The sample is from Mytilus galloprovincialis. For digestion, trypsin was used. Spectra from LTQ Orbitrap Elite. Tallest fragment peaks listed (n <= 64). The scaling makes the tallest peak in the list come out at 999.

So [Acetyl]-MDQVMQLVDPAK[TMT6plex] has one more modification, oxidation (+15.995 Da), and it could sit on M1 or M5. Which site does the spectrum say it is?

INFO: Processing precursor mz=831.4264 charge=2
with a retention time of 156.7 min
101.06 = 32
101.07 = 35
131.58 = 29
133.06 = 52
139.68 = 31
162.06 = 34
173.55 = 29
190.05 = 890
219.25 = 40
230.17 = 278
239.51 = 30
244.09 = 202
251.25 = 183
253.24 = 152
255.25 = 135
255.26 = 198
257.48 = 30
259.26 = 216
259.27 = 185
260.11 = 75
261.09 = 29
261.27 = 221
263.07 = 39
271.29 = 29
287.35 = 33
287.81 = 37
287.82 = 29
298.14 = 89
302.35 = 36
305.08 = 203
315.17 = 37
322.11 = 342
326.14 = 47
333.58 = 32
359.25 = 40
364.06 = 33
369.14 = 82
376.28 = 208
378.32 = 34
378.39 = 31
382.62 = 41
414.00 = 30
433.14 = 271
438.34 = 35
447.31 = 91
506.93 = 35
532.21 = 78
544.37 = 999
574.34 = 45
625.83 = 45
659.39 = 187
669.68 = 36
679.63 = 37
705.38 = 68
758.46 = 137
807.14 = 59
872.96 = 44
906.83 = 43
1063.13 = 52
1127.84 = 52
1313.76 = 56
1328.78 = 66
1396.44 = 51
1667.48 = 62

When tested against b1 at 190.05, b2 at 305.08 and b3 at 433.14, the placement at M1 holds and the placement at M5 does not. The modification is on M1: [Acetyl]-M[Oxidation]DQVMQLVDPAK[TMT6plex].

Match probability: 0.99
Fragment assignments:
ion	m/z
y1	376.28
y2	447.31
y3	544.37
y4	659.39
y5	758.46
b1	190.05
b2	305.08
b3	433.14
b4	532.21
y1-NH3	359.25
b3-CH4SO	369.14
a1	162.06
int DQ	244.09
int MQ	260.11
imm(Q)	101.07
intact tag	230.17